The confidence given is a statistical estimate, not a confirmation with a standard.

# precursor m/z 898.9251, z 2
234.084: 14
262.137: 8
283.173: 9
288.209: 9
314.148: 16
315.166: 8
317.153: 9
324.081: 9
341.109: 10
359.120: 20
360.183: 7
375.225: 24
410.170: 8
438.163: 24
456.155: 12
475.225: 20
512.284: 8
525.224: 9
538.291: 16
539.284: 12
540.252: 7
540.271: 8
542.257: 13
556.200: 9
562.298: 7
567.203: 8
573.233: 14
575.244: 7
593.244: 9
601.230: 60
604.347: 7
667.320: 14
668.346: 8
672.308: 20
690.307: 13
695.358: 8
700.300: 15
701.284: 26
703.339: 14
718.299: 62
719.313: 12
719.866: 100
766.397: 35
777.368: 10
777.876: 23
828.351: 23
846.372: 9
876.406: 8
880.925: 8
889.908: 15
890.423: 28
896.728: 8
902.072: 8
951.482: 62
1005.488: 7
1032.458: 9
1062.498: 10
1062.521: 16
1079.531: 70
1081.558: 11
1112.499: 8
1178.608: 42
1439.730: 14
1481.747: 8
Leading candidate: ENDPYVQGQVEYLDK (confidence 99%)
Modifications: none; Molecular formula: C79H117N19O29; Calculated mass: 1795.8265 Da; Precursor error: +5.1 ppm; Explained intensity: 65%; Backbone bonds with an ion: 10 of 14; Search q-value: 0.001; Neutral mass: 1795.836 Da; Residues the ladder does not order: E1-N2, P4-Y5, G8-Q9, D14-K15
Peak assignments: 262.14 y2, 375.23 y3, 538.29 y4, 667.32 y5, 766.40 y6, 951.48 y8, 1079.53 y9, 540.27 y9²⁺, 1178.61 y10, 719.87 y12²⁺, 777.37 y13²⁺, 359.12 b3, 718.30 b6, 846.37 b7, 1062.52 y9-NH3, 341.11 b3-H2O, 438.16 b4-H2O, 601.23 b5-H2O, 700.30 b6-H2O, 701.28 b6-NH3, 828.35 b7-H2O, 1112.50 b10-H2O, 690.31 a6, 889.91 precursor-H2O²⁺, 890.42 precursor-NH3²⁺, 314.15 QGQ internal

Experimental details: Species in the dataset: Pichia kudriavzevii and Pichia kluyveri. Experimental condition: material: cells from culture; treatment: mono-culture. Protein digestion was performed with trypsin. Spectrometer: timsTOF Pro.